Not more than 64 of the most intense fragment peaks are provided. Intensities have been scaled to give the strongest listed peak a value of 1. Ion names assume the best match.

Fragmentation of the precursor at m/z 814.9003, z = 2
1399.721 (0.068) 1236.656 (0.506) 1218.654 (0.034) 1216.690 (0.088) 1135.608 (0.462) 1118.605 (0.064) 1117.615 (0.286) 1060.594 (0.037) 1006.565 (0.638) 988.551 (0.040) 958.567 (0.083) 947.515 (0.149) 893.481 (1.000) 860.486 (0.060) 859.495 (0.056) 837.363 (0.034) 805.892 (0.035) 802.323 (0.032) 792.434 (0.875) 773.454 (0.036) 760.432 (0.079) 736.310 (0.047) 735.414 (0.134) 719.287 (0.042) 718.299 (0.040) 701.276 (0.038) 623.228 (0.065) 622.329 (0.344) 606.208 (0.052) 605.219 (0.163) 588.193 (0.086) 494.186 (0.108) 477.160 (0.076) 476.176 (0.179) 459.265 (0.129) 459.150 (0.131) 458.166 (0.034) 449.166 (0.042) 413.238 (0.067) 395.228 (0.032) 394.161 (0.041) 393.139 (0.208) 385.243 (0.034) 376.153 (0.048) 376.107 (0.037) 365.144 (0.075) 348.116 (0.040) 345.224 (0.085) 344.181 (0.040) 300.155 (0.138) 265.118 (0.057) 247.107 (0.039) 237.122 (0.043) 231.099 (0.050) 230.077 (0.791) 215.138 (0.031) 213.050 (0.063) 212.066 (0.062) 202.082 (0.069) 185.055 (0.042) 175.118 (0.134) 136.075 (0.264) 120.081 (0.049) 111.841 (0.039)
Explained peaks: 136.075: Y immonium, 175.118: y1, 202.082: a2, 212.066: b2-H2O, 213.050: b2-NH3, 215.138: int LT, 230.077: b2, 231.099: int TE, 237.122: int YT-CO, 247.107: int YT-H2O, 265.118: int YT, 344.181: int TEL, 345.224: y3, 365.144: a3, 385.243: int LTGL, 393.139: b3, 394.161: int YTE, 459.265: y4, 476.176: b4-H2O, 477.160: b4-NH3, 494.186: b4, 605.219: b5-H2O, 606.208: b5-NH3, 622.329: y5, 623.228: b5, 718.299: b6-H2O, 719.287: b6-NH3, 735.414: y6, 736.310: b6, 792.434: y7, 805.892: parent-H2O^2, 837.363: b7, 893.481: y8, 988.551: y9-H2O, 1006.565: y9, 1135.608: y10, 1218.654: y11-H2O, 1236.656: y11, 1399.721: y12
Call: DNYTELTGLYNGLR - confident
Formula: C71H109N19O25 | Monoisotopic mass: 1627.7842 Da | Precursor error: +1.1 ppm | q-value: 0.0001 | From protein: Glutathione peroxidase (AXG93_146s1130, A0A176W7S3) | Species: Marchantia polymorpha
Likely co-fragmented peptide: EGLLVGISSGAATAAAIK (2+, m/z 814.96): 300.155: b3, 413.238: b4, 773.454: y9, 860.486: y10, 947.515: y11, 1060.594: y12, 1117.615: y13, 1216.690: y14

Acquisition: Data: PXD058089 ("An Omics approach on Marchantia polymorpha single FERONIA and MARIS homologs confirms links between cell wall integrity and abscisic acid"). The biological material was derived from Marchantia polymorpha. The sample: run type: fraction series; material: thallus with rhizoids; pooled conditions: Tak-1, Tak-2, Mpfer-1, Mpmri-1; extract: strong cation exchange fractionation; fraction: SCX fraction 6. For digestion, trypsin was used. The instrument was Q Exactive Plus, and the fragmentation method was HCD.